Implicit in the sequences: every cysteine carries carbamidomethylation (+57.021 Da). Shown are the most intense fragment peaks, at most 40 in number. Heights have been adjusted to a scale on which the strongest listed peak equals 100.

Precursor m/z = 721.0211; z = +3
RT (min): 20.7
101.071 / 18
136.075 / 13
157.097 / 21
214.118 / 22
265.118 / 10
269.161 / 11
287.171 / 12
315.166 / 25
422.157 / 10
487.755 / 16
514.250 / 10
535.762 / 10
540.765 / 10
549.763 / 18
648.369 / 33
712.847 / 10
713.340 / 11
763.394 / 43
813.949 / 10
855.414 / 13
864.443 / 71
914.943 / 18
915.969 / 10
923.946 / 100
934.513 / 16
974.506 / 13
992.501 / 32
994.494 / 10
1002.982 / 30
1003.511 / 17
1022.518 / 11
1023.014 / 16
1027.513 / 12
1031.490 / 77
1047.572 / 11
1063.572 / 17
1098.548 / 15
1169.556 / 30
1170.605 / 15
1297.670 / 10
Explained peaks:
923.95,y17++
1031.49,y20++
864.44,y8+
763.39,y7+
648.37,y6+
992.50,y9+
1169.56,b12+
1002.98,y19++
315.17,b4+
214.12,b3+
157.10,b2+
101.07,imm. Q
549.76,b11++
914.94,y17-H2O++
287.17,y5-H2O++
Proposed sequence: VGGTPSREQDAAQTDGLRTTT
Assignment confidence: confident
PTMs: none | Chemical formula: C86H145N29O36 | Theoretical neutral mass: 2160.0407 Da | Explained intensity: 64% | Bond coverage: 9 of 20 | Protein: Synaptopodin-2 (SYNPO2, Q9UMS6) | Position in protein: 514-534 | Species: Homo sapiens | Order taken from the database: P5-A11, G16-T21

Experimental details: The sample is from Homo sapiens. Fragmentation = HCD.